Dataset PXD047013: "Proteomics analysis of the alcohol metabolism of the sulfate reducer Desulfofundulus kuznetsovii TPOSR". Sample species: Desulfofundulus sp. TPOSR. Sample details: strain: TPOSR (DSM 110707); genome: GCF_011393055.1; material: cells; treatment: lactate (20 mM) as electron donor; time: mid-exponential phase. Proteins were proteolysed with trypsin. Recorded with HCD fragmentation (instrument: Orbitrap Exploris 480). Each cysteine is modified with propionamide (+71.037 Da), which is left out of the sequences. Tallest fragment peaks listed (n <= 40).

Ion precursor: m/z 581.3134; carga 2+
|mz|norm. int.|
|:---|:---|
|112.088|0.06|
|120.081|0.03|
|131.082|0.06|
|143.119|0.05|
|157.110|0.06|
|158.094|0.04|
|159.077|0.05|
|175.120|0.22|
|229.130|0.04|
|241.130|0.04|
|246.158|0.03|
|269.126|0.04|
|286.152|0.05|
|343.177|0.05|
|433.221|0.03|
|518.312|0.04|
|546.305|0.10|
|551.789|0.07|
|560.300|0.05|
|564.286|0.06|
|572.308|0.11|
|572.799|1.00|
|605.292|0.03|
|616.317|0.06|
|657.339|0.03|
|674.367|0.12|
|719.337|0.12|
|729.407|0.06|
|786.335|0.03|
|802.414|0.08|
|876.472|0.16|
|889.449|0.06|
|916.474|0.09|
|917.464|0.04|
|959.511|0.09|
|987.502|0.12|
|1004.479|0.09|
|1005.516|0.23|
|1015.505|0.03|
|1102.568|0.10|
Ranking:
- REFIQQNAR 99%
Precursor error: +6.2 ppm | Share of listed intensity explained: 75% | Bond coverage: 7 of 8 | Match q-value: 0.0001 | Measured neutral mass: 1160.612 Da
What each peak is:
- imm. R-NH3, 112.088
- imm. F, 120.081
- y1-H2O+, 157.110
- y1-NH3+, 158.094
- y1+, 175.120
- y2-NH3+, 229.130
- y2+, 246.158
- b2-NH3+, 269.126
- b2+, 286.152
- y3-NH3+, 343.177
- b3+, 433.221
- a4+, 518.312
- b4+, 546.305
- precursor-H2O++, 572.308
- precursor-NH3++, 572.799
- y5+, 616.317
- b5-NH3+, 657.339
- b5+, 674.367
- y6+, 729.407
- y7+, 876.472
- b7+, 916.474
- a8+, 959.511
- b8+, 987.502
- y8+, 1005.516